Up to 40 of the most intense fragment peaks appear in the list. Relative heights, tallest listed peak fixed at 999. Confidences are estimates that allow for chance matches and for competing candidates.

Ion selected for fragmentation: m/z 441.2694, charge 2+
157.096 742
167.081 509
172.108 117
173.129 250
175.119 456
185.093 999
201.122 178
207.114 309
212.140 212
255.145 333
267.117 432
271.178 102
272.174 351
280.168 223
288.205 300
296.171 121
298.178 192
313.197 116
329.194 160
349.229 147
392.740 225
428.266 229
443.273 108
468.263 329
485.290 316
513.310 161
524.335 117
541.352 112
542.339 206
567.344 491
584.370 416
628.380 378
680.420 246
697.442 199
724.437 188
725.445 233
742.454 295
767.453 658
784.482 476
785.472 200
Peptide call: PRKDPLR [0.45]; else RPPVSGLR [0.15]
Precursor neutral mass: 880.524 Da
Peak assignments (best match): 767.453 (y6-NH3) | 784.482 (y6) | 175.119 (y1) | 628.380 (y5) | 288.205 (y2) | 392.740 (y6++) | 271.178 (y2-NH3)

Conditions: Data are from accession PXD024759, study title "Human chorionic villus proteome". The sample was obtained from Homo sapiens. Chorionic villi homogenized in SDS or urea-thiourea buffer; SDS removed by 1DE-gel concentration then in-gel trypsin digestion, or in-solution digestion; nanoLC C18, Q Exactive HF-X, HCD top 20. Sample details: material: chorionic villus. Digestion protease: trypsin.